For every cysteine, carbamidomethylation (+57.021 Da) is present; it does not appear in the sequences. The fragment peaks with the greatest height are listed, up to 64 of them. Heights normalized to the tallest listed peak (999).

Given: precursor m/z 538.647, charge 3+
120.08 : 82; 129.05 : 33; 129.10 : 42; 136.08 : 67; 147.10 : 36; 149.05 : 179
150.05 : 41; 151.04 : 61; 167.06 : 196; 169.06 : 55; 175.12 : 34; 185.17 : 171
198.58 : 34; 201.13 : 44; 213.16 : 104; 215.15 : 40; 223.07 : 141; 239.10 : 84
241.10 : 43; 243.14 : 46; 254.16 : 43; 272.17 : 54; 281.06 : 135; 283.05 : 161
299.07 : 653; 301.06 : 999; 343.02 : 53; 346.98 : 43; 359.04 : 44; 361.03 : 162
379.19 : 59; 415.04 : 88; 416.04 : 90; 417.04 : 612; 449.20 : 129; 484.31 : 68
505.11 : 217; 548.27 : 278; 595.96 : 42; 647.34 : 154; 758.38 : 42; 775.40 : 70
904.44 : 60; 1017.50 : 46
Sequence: IVLTGILEQVVNCR
Estimated confidence: high
Modified residues: only the fixed ones; Calculated mass: 1612.8971 Da; Explained intensity: 19%; Organism: Homo sapiens; Cleavage: one end was not made by the enzyme; Residues the ladder does not order: I1-V2, L3-G5, N12-C13
Labelled peaks: 175.12 is y1, 185.17 is a2, 213.16 is b2, 449.20 is y3, 484.31 is b5, 548.27 is y4, 647.34 is y5, 758.38 is y6-NH3, 775.40 is y6, 904.44 is y7

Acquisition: Sample origin: Homo sapiens. Protease: trypsin. Fragmentation was carried out by HCD, with Q Exactive as the instrument.